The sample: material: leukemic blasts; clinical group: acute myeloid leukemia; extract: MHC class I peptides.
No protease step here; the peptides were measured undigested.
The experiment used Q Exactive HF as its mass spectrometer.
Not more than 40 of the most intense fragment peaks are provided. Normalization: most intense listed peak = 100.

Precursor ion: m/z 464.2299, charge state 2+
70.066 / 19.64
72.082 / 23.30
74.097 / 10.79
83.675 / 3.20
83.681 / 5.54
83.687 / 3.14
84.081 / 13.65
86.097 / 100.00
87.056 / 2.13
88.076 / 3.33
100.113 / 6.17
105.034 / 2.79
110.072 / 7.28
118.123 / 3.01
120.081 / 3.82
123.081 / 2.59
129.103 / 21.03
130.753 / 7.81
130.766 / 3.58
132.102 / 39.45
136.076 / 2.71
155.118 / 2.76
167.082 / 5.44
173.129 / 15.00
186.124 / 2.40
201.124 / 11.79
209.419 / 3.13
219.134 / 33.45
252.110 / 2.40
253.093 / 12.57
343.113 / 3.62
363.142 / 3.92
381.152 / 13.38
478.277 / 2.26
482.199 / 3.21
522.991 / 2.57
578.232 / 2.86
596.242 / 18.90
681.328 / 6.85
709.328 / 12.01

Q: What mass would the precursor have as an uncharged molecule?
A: Neutral mass = 2 × (m/z − 1.00728) = 926.445 Da.

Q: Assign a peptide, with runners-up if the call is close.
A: DHQTGGLSI
Est. probability: 99%
Close rivals: none

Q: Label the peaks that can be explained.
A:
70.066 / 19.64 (?)
72.082 / 23.30 (?)
74.097 / 10.79 (?)
83.675 / 3.20 (?)
83.681 / 5.54 (?)
83.687 / 3.14 (?)
84.081 / 13.65 (?)
86.097 / 100.00 (immonium L/I)
87.056 / 2.13 (?)
88.076 / 3.33 (?)
100.113 / 6.17 (?)
105.034 / 2.79 (?)
110.072 / 7.28 (immonium H)
118.123 / 3.01 (?)
120.081 / 3.82 (?)
123.081 / 2.59 (?)
129.103 / 21.03 (?)
130.753 / 7.81 (?)
130.766 / 3.58 (?)
132.102 / 39.45 (y1)
136.076 / 2.71 (?)
155.118 / 2.76 (?)
167.082 / 5.44 (?)
173.129 / 15.00 (?)
186.124 / 2.40 (?)
201.124 / 11.79 (y2-H2O)
209.419 / 3.13 (?)
219.134 / 33.45 (y2)
252.110 / 2.40 (?)
253.093 / 12.57 (b2)
343.113 / 3.62 (?)
363.142 / 3.92 (b3-H2O)
381.152 / 13.38 (b3)
478.277 / 2.26 (?)
482.199 / 3.21 (b4)
522.991 / 2.57 (?)
578.232 / 2.86 (b6-H2O)
596.242 / 18.90 (b6)
681.328 / 6.85 (a7)
709.328 / 12.01 (b7)

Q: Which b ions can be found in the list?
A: b2, b3, b4, b6 and b7.